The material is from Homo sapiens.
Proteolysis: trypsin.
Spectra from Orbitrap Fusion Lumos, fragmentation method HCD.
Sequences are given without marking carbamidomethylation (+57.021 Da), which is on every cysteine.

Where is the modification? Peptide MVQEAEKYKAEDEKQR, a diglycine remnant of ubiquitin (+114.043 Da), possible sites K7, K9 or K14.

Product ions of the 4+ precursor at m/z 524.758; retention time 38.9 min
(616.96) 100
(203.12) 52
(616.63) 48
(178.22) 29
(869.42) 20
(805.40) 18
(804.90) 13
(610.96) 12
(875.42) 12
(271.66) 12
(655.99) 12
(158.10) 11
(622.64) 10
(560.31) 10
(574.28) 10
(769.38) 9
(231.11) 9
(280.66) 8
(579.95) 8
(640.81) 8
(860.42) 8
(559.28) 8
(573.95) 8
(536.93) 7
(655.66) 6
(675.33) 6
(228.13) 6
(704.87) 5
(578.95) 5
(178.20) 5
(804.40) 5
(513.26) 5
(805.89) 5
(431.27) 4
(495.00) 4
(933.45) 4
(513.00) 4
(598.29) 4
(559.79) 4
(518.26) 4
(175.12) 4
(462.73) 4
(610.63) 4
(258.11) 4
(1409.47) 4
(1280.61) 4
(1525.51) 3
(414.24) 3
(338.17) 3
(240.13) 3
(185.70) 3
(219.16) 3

Position of the modification: K9. Written out: MVQEAEKYK(+114.04)AEDEKQR. K9 accounts for y8++ at 559.28, y9++ at 640.81 and y9+ at 1280.61, which K7 cannot do. K9, not K14, is consistent with y4++ at 280.66, y4+ at 560.31 and y7+ at 875.42.

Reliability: 98%
Fragment assignments: 175.12: y1+, 203.12: a2+, 228.13: internal VQ, 231.11: b2+, 258.11: internal QE, 271.66: y4-H2O++, 280.66: y4++, 338.17: y5++, 414.24: y3-NH3+, 431.27: y3+, 513.26: y11+++, 536.93: y12+++, 559.28: y8++, 560.31: y4+, 579.95: y13+++, 622.64: y14+++, 640.81: y9++, 655.66: y15+++, 655.99: y15+++ 13C, 675.33: y5+, 704.87: y10++, 769.38: y11++, 804.40: y6+, 804.90: y12++, 805.40: y12++ 13C, 860.42: y13-H2O++, 869.42: y13++, 875.42: y7+, 933.45: y14++, 1280.61: y9+